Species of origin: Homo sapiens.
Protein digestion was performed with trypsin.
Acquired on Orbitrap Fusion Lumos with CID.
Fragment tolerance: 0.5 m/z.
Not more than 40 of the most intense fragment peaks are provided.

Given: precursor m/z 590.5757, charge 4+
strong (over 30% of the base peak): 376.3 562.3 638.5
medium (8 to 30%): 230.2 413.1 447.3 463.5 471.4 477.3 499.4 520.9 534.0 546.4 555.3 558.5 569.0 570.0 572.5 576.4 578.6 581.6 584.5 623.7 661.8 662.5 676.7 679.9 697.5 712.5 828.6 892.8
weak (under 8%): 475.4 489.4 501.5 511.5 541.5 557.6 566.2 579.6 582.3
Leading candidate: [TMT6plex]-QTWDQLLLHYQQEAK[TMT6plex]
Conf.: high
Runners-up: none
Modified residues: a TMT 6/10/11-plex tag on the N-terminus and a TMT 6/10/11-plex tag on K15; Formula: C102[13C]8H169N25[15N]2O30; Calculated monoisotopic mass: 2358.2738 Da; Error: -0.0 ppm; Matched intensity: 32%; Cleavages seen: 7 of 14; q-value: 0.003; Protein: Kinetochore-associated protein DSN1 homolog (DSN1, Q9H410); Position in protein: 223-237; Species: Homo sapiens; Neutral mass: 2358.274 Da
Matched peaks: [(376.3, "y1"), (447.3, "y2"), (576.4, "y3"), (623.7, "y8++"), (679.9, "y9++"), (572.5, "y12+++"), (501.5, "b6++"), (828.6, "b11++"), (892.8, "b12++")]